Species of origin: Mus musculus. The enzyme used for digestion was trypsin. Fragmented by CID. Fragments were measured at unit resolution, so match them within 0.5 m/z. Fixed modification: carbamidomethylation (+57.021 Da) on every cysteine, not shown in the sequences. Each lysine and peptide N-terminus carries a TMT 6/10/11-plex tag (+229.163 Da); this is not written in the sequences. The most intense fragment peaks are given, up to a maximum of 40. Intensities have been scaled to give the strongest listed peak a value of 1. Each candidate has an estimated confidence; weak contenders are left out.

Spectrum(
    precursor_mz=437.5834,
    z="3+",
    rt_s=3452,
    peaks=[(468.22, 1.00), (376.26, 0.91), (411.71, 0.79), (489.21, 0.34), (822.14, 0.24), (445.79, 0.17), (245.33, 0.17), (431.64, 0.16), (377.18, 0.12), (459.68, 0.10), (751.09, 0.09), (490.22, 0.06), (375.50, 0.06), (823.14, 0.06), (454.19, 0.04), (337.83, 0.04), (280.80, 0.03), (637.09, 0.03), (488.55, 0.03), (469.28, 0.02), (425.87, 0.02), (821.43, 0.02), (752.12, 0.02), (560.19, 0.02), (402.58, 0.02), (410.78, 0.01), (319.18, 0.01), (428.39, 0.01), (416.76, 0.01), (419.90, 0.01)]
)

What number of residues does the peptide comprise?
Residues: 7.

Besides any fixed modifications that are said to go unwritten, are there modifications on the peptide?
No, nothing to report.

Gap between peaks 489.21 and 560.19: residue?
The separation is 70.98, consistent with alanine (A) at residue mass 71.04.

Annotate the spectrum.
489.21 -> y_2 +IK, 560.19 -> y_3 +A, 280.80 -> y_3++, 337.83 -> y_4++ +N, 637.09 -> b_3 +DYE, 751.09 -> b_4 +N, 822.14 -> b_5 +A, 411.71 -> b_5++, 468.22 -> b_6++ +I, 376.26 -> b_4++ or y_1, 459.68 -> b_6-NH3++ or b_6-H2O++, 431.64 -> parent-H2O+++, 490.22 -> y_2 isotope, 752.12 -> b_4 isotope, 823.14 -> b_5 isotope

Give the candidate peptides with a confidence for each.
DYENAIK
Est. probability: 0.99